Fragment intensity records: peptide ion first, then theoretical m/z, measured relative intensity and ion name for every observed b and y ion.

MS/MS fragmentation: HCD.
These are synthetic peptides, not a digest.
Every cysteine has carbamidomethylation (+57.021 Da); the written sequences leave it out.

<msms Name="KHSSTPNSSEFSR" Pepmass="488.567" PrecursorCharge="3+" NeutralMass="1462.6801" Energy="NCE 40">
<mz_array>175.119 262.151 266.161 409.219 462.215 538.262 541.273 625.294 712.326 752.369 826.369</mz_array>
<intensity_array>100 15 12 41 6 38 17 37 31 5 21</intensity_array>
<annotation>"y1+" "y2+" "b2+" "y3+" "y8++" "y4+" "b5+" "y5+" "y6+" "b7+" "y7+"</annotation>
</msms>

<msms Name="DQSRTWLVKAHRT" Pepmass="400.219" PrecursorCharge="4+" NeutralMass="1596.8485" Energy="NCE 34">
<mz_array>120.066 207.116 242.635 244.093 275.508 276.167 306.682 356.217 372.205 412.759 413.226 423.251 452.262 484.263 487.226 494.948 505.798 556.322 588.274 612.358 711.426 774.353 824.510</mz_array>
<intensity_array>1 7 10 10 3 8 48 38 5 43 23 4 47 100 3 4 6 3 2 67 16 2 1</intensity_array>
<annotation>"y1+" "y3++" "y4++" "b2+" "y7+++" "y2+" "y5++" "y6++" "b9+++" "y7++" "y3+" "y10+++" "y11+++" "y4+" "b4+" "y12+++" "y8++" "y9++" "b5+" "y5+" "y6+" "b6+" "y7+"</annotation>
</msms>

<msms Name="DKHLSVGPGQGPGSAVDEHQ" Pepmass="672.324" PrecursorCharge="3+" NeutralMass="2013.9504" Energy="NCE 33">
<mz_array>147.076 244.129 284.135 369.201 381.188 413.178 417.727 446.238 470.212 494.272 498.723 510.267 528.205 538.778 581.304 627.273 639.789 668.300 680.373 694.849 698.310 737.394 785.342 842.364 891.468 939.417 996.438 1019.527 1076.548 1181.518</mz_array>
<intensity_array>100 32 60 5 17 35 6 14 61 55 20 16 42 21 20 39 13 28 39 6 38 47 32 55 19 63 54 26 26 4</intensity_array>
<annotation>"y1+" "b2+" "y2+" "b7++" "b3+" "y3+" "b8++" "b9++" "y9++" "b4+" "y10++" "b10++" "y4+" "b11++" "b5+" "y5+" "y13++" "y14++" "b6+" "b15++" "y6+" "b7+" "y7+" "y8+" "b9+" "y9+" "y10+" "b10+" "b11+" "y12+"</annotation>
</msms>

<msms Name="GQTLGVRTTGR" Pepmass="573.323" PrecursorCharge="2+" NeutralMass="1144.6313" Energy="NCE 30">
<mz_array>175.119 186.087 232.140 287.135 333.188 345.206 373.717 430.259 434.236 457.241 480.783 544.812 556.309 590.337 712.410 746.427 859.511 914.505 960.559 971.527</mz_array>
<intensity_array>64 100 11 71 20 4 16 27 35 5 27 5 65 5 16 13 5 5 11 47</intensity_array>
<annotation>"y1+" "b2+" "y2+" "b3+" "y3+" "y6++" "y7++" "y8++" "y4+" "b5+" "y9++" "y10++" "b6+" "y5+" "b7+" "y7+" "y8+" "b9+" "y9+" "b10+"</annotation>
</msms>

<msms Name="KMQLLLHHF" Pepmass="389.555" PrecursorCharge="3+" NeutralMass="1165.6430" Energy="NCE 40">
<mz_array>166.086 220.606 251.146 260.143 303.145 364.230 388.201 440.204 501.285 553.288 614.369 666.372</mz_array>
<intensity_array>7 1 22 9 100 12 32 16 12 5 1 2</intensity_array>
<annotation>"y1+" "y3++" "b4++" "b2+" "y2+" "b6++" "b3+" "y3+" "b4+" "y4+" "b5+" "y5+"</annotation>
</msms>

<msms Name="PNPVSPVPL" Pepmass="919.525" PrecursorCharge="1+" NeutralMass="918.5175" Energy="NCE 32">
<mz_array>212.103 229.155 309.156 328.223 408.224 425.276 495.256 512.308 592.309 691.377 708.429 788.430</mz_array>
<intensity_array>84 100 31 4 46 15 51 18 20 40 30 3</intensity_array>
<annotation>"b2+" "y2+" "b3+" "y3+" "b4+" "y4+" "b5+" "y5+" "b6+" "b7+" "y7+" "b8+"</annotation>
</msms>

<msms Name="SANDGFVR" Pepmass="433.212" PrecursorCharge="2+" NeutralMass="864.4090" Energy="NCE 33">
<mz_array>159.076 175.119 273.119 274.187 388.146 421.256 478.277 593.304 707.347 778.384</mz_array>
<intensity_array>36 30 2 18 2 14 99 51 100 7</intensity_array>
<annotation>"b2+" "y1+" "b3+" "y2+" "b4+" "y3+" "y4+" "y5+" "y6+" "y7+"</annotation>
</msms>

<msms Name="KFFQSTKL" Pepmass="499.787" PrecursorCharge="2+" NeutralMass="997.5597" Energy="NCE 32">
<mz_array>132.102 260.197 276.171 361.245 423.239 448.277 551.298 576.335 638.330 723.404 739.377 867.472 870.472</mz_array>
<intensity_array>26 63 32 21 16 47 11 21 16 100 42 21 100</intensity_array>
<annotation>"y1+" "y2+" "b2+" "y3+" "b3+" "y4+" "b4+" "y5+" "b5+" "y6+" "b6+" "b7+" "y7+"</annotation>
</msms>

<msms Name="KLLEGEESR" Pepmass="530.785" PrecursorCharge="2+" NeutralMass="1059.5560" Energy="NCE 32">
<mz_array>175.119 242.186 262.151 355.270 391.194 520.236 577.258 706.300 799.420 819.384 932.468</mz_array>
<intensity_array>2 8 15 6 5 2 32 37 2 100 54</intensity_array>
<annotation>"y1+" "b2+" "y2+" "b3+" "y3+" "y4+" "y5+" "y6+" "b7+" "y7+" "y8+"</annotation>
</msms>